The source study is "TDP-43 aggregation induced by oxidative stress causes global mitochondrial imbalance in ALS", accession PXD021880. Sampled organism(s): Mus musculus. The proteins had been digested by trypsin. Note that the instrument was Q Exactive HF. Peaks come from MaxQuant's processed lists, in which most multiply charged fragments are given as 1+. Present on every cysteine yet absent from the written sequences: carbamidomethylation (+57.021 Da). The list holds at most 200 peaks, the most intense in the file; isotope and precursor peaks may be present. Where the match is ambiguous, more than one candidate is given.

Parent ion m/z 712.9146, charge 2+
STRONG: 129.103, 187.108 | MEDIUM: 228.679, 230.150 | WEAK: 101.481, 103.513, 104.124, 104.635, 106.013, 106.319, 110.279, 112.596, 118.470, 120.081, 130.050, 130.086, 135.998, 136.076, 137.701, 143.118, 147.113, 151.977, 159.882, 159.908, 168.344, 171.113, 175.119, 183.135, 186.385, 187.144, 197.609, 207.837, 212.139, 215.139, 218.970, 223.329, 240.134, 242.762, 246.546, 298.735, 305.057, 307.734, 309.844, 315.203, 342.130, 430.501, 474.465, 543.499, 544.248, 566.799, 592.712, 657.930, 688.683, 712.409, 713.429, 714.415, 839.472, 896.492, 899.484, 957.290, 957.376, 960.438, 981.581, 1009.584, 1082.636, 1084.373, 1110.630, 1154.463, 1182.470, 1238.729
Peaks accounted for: y_2 at 187.108 | y_3 at 315.203 | b_7 at 839.472 | b_8 at 896.492 | a_9 at 981.581 | b_9 at 1009.584 | a_10 at 1082.636 | b_10 at 1110.630 | b_11 at 1238.729
Sequences that fit:
#1 VLRDNIQGITKPA (65%)